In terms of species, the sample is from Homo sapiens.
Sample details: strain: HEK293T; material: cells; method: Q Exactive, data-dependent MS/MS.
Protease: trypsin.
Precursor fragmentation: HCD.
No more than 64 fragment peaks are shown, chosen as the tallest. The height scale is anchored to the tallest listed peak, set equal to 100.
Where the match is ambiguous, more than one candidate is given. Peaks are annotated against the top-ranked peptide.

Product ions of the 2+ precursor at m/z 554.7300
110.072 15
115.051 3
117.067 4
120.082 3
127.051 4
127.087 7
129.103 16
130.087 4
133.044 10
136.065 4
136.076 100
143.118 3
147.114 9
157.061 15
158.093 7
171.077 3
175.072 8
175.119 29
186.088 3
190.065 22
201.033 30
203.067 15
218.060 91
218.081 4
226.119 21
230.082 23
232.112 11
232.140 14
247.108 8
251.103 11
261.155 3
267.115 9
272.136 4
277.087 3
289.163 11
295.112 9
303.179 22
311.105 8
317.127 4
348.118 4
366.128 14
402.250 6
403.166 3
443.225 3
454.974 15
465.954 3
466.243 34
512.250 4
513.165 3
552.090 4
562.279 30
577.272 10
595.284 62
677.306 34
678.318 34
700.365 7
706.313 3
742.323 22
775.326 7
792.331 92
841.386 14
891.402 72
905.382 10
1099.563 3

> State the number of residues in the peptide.
Length: 9 residues.

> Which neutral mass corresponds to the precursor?
1107.445 Da [(m/z − 1.00728) × 2].

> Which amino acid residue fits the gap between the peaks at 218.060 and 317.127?
Difference 99.067, in line with valine (V) (residue mass 99.068).

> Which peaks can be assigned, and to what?
ion	m/z
y1	175.119
y2	289.163
y3	402.250
y4	562.279
y5	677.306
y6	792.331
y7	891.402
b2	218.060
b3	317.127
y1-NH3	158.093
y2-NH3	272.136
a2	190.065
imm C(cam)	133.044

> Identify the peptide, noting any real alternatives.
GC[Carbamidomethyl]VDDC[Carbamidomethyl]LNR
Match confidence: secure